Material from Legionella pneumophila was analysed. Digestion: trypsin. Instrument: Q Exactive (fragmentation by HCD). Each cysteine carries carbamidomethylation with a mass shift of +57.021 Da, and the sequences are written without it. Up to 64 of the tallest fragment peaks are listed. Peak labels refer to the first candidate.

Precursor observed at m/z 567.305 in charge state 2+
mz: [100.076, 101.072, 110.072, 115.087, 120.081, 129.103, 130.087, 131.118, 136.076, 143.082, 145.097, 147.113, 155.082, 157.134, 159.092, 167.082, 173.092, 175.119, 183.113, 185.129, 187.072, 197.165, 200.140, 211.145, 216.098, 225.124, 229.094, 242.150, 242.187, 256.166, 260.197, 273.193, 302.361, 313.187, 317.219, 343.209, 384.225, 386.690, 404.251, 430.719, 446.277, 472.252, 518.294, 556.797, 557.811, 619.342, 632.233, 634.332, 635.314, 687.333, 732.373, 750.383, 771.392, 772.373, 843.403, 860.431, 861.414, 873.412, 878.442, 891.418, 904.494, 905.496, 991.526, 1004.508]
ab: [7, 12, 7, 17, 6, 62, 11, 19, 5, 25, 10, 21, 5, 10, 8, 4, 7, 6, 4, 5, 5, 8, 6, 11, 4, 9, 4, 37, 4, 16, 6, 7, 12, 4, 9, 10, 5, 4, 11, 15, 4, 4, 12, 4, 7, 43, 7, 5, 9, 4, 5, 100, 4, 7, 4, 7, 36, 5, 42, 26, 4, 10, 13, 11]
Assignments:
- 147.113: y1 +K
- 260.197: y2 +L
- 317.219: y3 +G
- 404.251: y4 +S
- 518.294: y5 +N
- 619.342: y6 +T
- 750.383: y7 +M
- 878.442: y8 +Q
- 991.526: y9 +L
- 143.082: b2 +AA
- 256.166: b3 +L
- 384.225: b4 +Q
- 129.103: y1-H2O
- 130.087: y1-NH3
- 242.187: y2-H2O
- 732.373: y7-H2O
- 860.431: y8-H2O
- 861.414: y8-NH3
- 430.719: y8-H2O++
- 115.087: a2
- 157.134: internal AL-CO
- 185.129: internal AL
- 216.098: internal TN
- 242.150: internal LQ
- 313.187: internal ALQ
- 101.072: imm Q
First choice: AALQMTNSGLK (confident)
PTMs: none
Calculated mass: 1132.5910 Da
Protein match: Succinate dehydrogenase flavoprotein subunit (sdhA, A0AAN5KTJ4)
Protein positions: 22-32
Organism: Legionella pneumophila